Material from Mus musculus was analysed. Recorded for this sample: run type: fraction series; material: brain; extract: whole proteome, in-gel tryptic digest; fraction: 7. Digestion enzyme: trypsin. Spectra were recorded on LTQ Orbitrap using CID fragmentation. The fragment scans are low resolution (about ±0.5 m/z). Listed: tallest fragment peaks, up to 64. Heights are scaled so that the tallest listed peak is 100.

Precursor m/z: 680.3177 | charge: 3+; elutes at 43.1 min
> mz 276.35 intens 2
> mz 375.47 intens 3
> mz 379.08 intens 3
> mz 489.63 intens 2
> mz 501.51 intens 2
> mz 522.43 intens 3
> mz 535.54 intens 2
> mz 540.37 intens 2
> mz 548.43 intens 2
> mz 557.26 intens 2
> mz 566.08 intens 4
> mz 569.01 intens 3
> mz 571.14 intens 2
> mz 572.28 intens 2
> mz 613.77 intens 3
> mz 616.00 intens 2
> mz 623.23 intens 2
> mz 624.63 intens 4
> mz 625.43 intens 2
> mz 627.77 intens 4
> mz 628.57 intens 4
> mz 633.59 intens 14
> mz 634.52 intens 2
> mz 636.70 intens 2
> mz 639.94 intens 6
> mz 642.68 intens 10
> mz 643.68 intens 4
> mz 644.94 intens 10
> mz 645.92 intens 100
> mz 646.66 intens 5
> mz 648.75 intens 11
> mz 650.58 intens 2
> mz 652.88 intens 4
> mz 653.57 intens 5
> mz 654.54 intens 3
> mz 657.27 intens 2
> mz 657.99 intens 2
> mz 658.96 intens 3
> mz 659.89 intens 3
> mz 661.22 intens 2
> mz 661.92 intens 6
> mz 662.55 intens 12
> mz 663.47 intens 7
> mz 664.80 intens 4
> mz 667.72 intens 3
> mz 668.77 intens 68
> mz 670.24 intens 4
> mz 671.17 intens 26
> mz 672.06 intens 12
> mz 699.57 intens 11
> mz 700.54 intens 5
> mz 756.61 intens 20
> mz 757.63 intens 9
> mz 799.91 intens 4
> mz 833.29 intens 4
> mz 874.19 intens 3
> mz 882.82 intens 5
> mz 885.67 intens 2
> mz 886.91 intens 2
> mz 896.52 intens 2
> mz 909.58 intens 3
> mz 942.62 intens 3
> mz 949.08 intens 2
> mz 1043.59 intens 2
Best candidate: AADKDTC(+57.02)FSTE(+57.02)GPNLVTR
Chance of being right: 0.60
Measured neutral mass: 2037.931 Da
Peak labels:
> mz 276.35 intens 2 (none)
> mz 375.47 intens 3 (none)
> mz 379.08 intens 3 (none)
> mz 489.63 intens 2 (none)
> mz 501.51 intens 2 (none)
> mz 522.43 intens 3 (y9++)
> mz 535.54 intens 2 (none)
> mz 540.37 intens 2 (none)
> mz 548.43 intens 2 (none)
> mz 557.26 intens 2 (none)
> mz 566.08 intens 4 (none)
> mz 569.01 intens 3 (none)
> mz 571.14 intens 2 (none)
> mz 572.28 intens 2 (none)
> mz 613.77 intens 3 (none)
> mz 616.00 intens 2 (none)
> mz 623.23 intens 2 (none)
> mz 624.63 intens 4 (none)
> mz 625.43 intens 2 (none)
> mz 627.77 intens 4 (none)
> mz 628.57 intens 4 (none)
> mz 633.59 intens 14 (none)
> mz 634.52 intens 2 (none)
> mz 636.70 intens 2 (none)
> mz 639.94 intens 6 (none)
> mz 642.68 intens 10 (b11++)
> mz 643.68 intens 4 (none)
> mz 644.94 intens 10 (none)
> mz 645.92 intens 100 (none)
> mz 646.66 intens 5 (none)
> mz 648.75 intens 11 (none)
> mz 650.58 intens 2 (none)
> mz 652.88 intens 4 (none)
> mz 653.57 intens 5 (none)
> mz 654.54 intens 3 (none)
> mz 657.27 intens 2 (none)
> mz 657.99 intens 2 (none)
> mz 658.96 intens 3 (none)
> mz 659.89 intens 3 (none)
> mz 661.22 intens 2 (none)
> mz 661.92 intens 6 (none)
> mz 662.55 intens 12 (none)
> mz 663.47 intens 7 (none)
> mz 664.80 intens 4 (none)
> mz 667.72 intens 3 (none)
> mz 668.77 intens 68 (none)
> mz 670.24 intens 4 (none)
> mz 671.17 intens 26 (b12++)
> mz 672.06 intens 12 (none)
> mz 699.57 intens 11 (y6)
> mz 700.54 intens 5 (y6 isotope)
> mz 756.61 intens 20 (y7)
> mz 757.63 intens 9 (y7 isotope)
> mz 799.91 intens 4 (none)
> mz 833.29 intens 4 (none)
> mz 874.19 intens 3 (none)
> mz 882.82 intens 5 (none)
> mz 885.67 intens 2 (none)
> mz 886.91 intens 2 (none)
> mz 896.52 intens 2 (none)
> mz 909.58 intens 3 (none)
> mz 942.62 intens 3 (y8)
> mz 949.08 intens 2 (none)
> mz 1043.59 intens 2 (y9)